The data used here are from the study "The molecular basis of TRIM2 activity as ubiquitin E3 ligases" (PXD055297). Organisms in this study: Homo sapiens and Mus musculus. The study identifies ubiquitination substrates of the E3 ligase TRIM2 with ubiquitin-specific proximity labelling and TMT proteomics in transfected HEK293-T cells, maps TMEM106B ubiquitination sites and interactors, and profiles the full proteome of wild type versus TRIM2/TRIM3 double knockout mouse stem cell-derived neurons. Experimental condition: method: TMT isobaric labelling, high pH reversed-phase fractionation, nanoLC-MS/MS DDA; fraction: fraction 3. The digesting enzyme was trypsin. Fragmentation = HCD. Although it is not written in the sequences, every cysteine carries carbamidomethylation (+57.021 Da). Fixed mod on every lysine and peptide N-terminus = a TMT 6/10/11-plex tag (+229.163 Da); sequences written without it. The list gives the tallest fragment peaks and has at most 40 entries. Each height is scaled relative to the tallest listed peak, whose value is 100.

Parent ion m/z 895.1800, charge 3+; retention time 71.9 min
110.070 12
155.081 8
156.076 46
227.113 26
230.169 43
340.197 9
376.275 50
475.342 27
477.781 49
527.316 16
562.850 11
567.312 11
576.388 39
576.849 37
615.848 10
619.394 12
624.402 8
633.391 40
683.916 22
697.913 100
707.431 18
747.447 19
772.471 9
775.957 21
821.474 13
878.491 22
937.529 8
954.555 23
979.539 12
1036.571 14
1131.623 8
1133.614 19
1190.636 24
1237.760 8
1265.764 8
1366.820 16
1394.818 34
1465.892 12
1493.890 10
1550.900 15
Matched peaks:
376.275,y1
475.342,y2
576.388,y3
707.431,y4
821.474,y5
878.491,y6
979.539,y7
1036.571,y8
1133.614,y9
567.312,y9^2+
1190.636,y10
954.555,b7
477.781,b7^2+
527.316,b8^2+
576.849,b9^2+
1265.764,b10
633.391,b10^2+
1394.818,b11
697.913,b11^2+
1493.890,b12
747.447,b12^2+
1550.900,b13
775.957,b13^2+
624.402,b4-NH3
937.529,b7-NH3
1366.820,a11
1465.892,a12
155.081,int GP
230.169,intact tag
Sequence: AALRPTDVVLEVGPGTGNMTVK, probability 99%
Chemical formula: C112[13C]8H205N29[15N]2O35S
Theoretical neutral mass: 2682.5144 Da
Error: +1.4 ppm
Intensity explained: 80%
Bond coverage: 15 of 21
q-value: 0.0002